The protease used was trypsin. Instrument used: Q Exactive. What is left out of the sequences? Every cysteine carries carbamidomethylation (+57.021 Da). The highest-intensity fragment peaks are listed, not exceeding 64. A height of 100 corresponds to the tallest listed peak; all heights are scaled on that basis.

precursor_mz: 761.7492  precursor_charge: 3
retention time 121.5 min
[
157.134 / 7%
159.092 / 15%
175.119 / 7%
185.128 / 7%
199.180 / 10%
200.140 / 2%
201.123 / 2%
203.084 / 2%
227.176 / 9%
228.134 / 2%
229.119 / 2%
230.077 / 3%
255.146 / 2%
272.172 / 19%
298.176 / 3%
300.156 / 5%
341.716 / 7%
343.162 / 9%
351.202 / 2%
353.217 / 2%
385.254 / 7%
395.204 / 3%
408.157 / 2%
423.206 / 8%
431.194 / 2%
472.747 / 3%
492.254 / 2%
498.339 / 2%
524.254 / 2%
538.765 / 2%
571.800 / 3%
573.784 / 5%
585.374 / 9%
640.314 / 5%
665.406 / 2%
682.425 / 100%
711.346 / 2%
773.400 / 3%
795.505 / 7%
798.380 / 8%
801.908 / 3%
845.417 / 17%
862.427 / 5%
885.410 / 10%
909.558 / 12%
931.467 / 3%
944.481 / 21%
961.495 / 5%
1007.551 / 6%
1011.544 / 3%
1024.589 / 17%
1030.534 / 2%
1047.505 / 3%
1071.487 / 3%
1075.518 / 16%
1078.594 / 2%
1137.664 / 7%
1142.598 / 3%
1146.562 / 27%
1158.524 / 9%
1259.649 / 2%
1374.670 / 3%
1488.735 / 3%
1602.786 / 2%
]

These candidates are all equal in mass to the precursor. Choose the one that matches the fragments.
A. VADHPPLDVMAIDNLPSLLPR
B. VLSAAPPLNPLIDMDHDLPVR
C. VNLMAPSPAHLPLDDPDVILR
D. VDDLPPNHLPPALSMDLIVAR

Option A: VADHPPLDVMAIDNLPSLLPR. Count of matched b and y ions: 20 for A, 1 for B, 1 for C and 1 for D.

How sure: fairly high
Annotated peaks:
mz,ion
175.119,y(1)
272.172,y(2)
385.254,y(3)
498.339,y(4)
585.374,y(5)
682.425,y(6)
341.716,y(6)(2+)
795.505,y(7)
909.558,y(8)
1024.589,y(9)
1137.664,y(10)
845.417,b(8)
944.481,b(9)
472.747,b(9)(2+)
1075.518,b(10)
1146.562,b(11)
573.784,b(11)(2+)
1259.649,b(12)
1374.670,b(13)
1488.735,b(14)
255.146,y(2)-17
665.406,y(6)-17
1007.551,y(9)-17
300.156,b(6)-18(2+)
157.134,int. AI-28
185.128,int. AI
199.180,int. LL-28
200.140,int. NL-28
201.123,int. SL
203.084,int. MA
227.176,int. LL
228.134,int. NL
229.119,int. LD
230.077,int. DN
298.176,int. LPS
343.162,int. IDN
431.194,int. MAID